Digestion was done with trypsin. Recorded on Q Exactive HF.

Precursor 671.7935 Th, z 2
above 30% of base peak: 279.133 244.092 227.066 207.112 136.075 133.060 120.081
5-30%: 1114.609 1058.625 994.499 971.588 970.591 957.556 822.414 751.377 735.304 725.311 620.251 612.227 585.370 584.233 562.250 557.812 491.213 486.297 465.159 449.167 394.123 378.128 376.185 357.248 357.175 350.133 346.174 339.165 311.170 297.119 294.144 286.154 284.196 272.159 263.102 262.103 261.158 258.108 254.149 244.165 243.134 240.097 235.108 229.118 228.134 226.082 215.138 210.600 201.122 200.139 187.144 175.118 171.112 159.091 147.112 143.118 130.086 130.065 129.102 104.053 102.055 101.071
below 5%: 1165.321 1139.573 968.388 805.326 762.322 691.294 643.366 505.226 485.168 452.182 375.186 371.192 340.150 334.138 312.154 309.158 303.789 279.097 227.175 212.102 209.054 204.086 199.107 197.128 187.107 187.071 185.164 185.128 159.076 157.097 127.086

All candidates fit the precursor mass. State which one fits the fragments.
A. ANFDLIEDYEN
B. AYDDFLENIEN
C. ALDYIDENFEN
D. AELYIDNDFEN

B. The b and y ion matches total 2 for A, 9 for B, 3 for C and 2 for D.

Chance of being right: 0.99
Explained peaks:
- imm E, 102.055
- imm F, 120.081
- y1, 133.060
- imm Y, 136.075
- a2, 207.112
- b2, 235.108
- y2-H2O, 244.092
- y2, 262.103
- b3, 350.133
- y3-H2O, 357.175
- y3, 375.186
- int DFL, 376.185
- int DDF, 378.128
- int YDD, 394.123
- b4, 465.159
- int DDFL, 491.213
- int DFLE, 505.226
- a5, 584.233
- b5, 612.227
- b6, 725.311
- b8, 968.388